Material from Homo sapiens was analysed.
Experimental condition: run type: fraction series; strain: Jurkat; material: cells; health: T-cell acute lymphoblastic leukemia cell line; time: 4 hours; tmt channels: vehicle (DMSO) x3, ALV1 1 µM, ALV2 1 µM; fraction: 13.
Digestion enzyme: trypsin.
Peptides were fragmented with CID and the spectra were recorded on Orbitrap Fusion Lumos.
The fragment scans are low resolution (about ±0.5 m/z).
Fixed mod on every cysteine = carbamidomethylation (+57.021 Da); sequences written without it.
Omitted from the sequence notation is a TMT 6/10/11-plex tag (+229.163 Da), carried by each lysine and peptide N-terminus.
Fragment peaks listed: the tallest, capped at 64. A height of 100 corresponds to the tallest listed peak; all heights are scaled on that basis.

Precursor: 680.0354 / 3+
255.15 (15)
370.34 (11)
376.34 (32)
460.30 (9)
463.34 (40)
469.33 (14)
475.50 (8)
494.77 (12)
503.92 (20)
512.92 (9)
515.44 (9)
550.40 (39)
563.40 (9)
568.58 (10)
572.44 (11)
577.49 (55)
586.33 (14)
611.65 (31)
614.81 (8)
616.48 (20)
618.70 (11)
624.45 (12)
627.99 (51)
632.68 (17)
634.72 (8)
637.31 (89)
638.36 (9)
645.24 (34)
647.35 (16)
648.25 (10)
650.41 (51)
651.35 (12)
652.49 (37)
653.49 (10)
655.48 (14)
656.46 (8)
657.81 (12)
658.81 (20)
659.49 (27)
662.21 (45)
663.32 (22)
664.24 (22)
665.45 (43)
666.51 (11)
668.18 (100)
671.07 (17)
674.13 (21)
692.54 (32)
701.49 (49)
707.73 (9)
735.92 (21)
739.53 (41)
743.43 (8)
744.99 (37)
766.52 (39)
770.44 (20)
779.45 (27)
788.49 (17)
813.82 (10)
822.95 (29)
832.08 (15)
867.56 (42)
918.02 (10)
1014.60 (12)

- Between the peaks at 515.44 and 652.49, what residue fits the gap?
  The separation is 137.05, consistent with histidine (H) at residue mass 137.06.

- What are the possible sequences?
    TIAHSPTSFTESSSK, 99%

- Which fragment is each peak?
  370.34 b5^2+, 376.34 y1, 460.30 b7-H2O^2+, 463.34 y2, 469.33 b7^2+, 503.92 b8-H2O^2+, 512.92 b8^2+, 515.44 b3, 550.40 y3, 577.49 b9-H2O^2+, 586.33 b9^2+, 624.45 a4, 627.99 b10-H2O^2+, 637.31 y4 or b10^2+, 650.41 y10^2+, 652.49 b4, 653.49 b4 isotope, 674.13 parent-H2O^3+, 692.54 b11-H2O^2+, 701.49 b11^2+, 735.92 b12-H2O^2+, 739.53 b5, 744.99 b12^2+, 766.52 y5, 779.45 b13-H2O^2+, 788.49 b13^2+, 822.95 b14-H2O^2+, 832.08 b14^2+, 867.56 y6, 1014.60 y7

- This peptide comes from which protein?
  Histone-lysine N-methyltransferase 2A (KMT2A, Q03164), residues 2094 to 2108.

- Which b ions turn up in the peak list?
  b3, b4, b5, b7, b8, b9, b11, b12, b13 and b14.